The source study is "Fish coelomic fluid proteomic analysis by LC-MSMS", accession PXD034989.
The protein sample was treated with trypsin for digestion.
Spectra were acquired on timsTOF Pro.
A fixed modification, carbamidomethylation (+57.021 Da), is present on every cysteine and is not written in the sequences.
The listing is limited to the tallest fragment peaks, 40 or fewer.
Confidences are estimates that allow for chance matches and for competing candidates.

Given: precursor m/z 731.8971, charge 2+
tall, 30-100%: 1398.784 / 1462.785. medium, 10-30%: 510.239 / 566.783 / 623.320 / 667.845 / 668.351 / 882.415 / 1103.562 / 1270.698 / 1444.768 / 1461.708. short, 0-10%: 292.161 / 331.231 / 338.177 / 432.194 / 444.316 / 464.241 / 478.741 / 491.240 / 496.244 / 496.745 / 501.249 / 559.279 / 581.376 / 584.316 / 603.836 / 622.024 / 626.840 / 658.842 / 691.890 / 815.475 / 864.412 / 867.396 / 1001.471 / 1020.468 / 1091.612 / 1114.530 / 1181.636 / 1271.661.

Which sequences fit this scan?
KPM[Oxidation]QFFSHLLAK
Assignment confidence: confident
Close rivals: n/a

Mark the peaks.
331.231 [y3 +LAK]; 444.316 [y4 +L]; 581.376 [y5 +H]; 815.475 [y7 +FS]; 667.845 [y11++]; 501.249 [b4]; 882.415 [b7 +FFS]; 510.239 [b8++ +H]; 566.783 [b9++ +L]; 623.320 [b10++ +L]; 658.842 [b11++ +A]; 584.316 [b5-CH4SO]; 864.412 [b7-H2O]; 1001.471 [b8-H2O]; 1181.636 [b10-CH4SO]; 1462.785 [precursor]; 668.351 [y11++ 13C]

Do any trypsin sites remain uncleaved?
No, none.

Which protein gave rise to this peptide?
Uncharacterized protein LOC113070271 (LOC113070271, A0A6P6MT94, Carassius auratus), residues 160 to 171 (other genes whose proteins hold it: 11).

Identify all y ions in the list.
y3, y4, y5, y7 and y11.